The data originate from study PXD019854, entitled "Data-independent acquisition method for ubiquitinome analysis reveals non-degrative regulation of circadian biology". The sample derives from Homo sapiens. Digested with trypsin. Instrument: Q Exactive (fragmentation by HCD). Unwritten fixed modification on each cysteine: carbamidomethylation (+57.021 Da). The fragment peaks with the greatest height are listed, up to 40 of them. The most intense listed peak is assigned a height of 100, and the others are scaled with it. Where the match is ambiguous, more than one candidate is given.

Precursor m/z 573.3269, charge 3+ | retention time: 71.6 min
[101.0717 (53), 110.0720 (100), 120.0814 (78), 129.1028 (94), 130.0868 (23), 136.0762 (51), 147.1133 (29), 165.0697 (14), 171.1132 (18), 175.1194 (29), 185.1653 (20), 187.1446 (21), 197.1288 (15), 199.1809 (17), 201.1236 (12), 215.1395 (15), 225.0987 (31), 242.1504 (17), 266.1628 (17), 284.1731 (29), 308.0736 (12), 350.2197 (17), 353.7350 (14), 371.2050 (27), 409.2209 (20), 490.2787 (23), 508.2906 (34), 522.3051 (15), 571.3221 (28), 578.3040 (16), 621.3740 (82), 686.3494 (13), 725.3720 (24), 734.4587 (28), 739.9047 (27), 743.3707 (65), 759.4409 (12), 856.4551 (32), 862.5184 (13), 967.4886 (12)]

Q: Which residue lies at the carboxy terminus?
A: It is lysine (K).

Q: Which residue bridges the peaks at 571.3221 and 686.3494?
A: Observed 115.0273, residue mass 115.0269, matched to aspartate (D).

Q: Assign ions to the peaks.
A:
| m/z | ion |
|---|---|
| 147.1133 | y1 +K |
| 284.1731 | y2 +H |
| 371.2050 | y3 +S |
| 571.3221 | y5 +SL |
| 686.3494 | y6 +D |
| 743.3707 | y7 +G |
| 856.4551 | y8 +L |
| 350.2197 | b3 +LVH |
| 508.2906 | b5 +SA |
| 621.3740 | b6 +L |
| 734.4587 | b7 +I |
| 862.5184 | b8 +Q |
| 129.1028 | y1-H2O |
| 130.0868 | y1-NH3 |
| 266.1628 | y2-H2O |
| 967.4886 | y9-NH3 |
| 490.2787 | b5-H2O |
| 185.1653 | a2 |
| 171.1132 | int LG |
| 201.1236 | int SL |
| 225.0987 | int HS |
| 242.1504 | int IQ |
| 409.2209 | int HSAL |
| 101.0717 | imm(Q) |
| 110.0720 | imm(H) |

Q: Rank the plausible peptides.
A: LVHSALIQLGDSLSHK (confidence 0.99)

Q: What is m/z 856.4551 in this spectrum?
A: For m/z 856.4551, the assignment is y8: the last 8 residues (LGDSLSHK), charge 1+.

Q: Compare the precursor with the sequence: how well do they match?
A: m/z calculated: 573.3247. Resulting error: +3.8 ppm.

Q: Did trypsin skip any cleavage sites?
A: Count: 0.